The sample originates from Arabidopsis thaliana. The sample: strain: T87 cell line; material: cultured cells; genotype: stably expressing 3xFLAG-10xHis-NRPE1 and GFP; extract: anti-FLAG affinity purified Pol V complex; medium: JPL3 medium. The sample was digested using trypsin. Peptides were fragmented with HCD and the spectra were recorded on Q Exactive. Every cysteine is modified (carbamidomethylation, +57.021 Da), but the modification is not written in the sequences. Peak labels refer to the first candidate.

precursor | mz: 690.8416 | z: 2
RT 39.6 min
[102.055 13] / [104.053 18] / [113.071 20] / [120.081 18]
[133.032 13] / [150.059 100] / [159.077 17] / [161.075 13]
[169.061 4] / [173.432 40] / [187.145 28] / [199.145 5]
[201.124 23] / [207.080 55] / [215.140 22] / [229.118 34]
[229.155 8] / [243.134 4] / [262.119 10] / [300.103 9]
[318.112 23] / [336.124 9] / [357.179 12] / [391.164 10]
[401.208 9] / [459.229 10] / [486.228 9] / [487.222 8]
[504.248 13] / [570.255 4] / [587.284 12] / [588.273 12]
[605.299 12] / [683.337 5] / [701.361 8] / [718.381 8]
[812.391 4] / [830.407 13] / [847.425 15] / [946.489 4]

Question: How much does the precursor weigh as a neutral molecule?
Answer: (m/z − 1.00728) × 2 = 1379.669 Da.

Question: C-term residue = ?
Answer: Methionine, written M.

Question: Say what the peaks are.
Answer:
  150.059 y1 +M
  207.080 y2 +G
  336.124 y3 +E
  215.140 b2 +TL
  605.299 b5 +FNE
  718.381 b6 +L
  847.425 b7 +E
  946.489 b8 +V
  318.112 y3-H2O
  459.229 b4-NH3
  587.284 b5-H2O
  588.273 b5-NH3
  701.361 b6-NH3
  830.407 b7-NH3
  187.145 a2
  199.145 internal VV
  201.124 internal EV-CO
  229.118 internal EV
  243.134 internal EL
  262.119 internal FN
  357.179 internal NEL
  391.164 internal FNE
  504.248 internal LFNE
  102.055 Imm-E
  104.053 Imm-M
  120.081 Imm-F

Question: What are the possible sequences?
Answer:
- TLFNELEVVEGM, probability 99%

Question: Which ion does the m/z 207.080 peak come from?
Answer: The annotation at m/z 207.080 is y2, which stands for the last 2 residues (GM), charge 1+.

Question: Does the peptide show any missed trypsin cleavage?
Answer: Count: 0.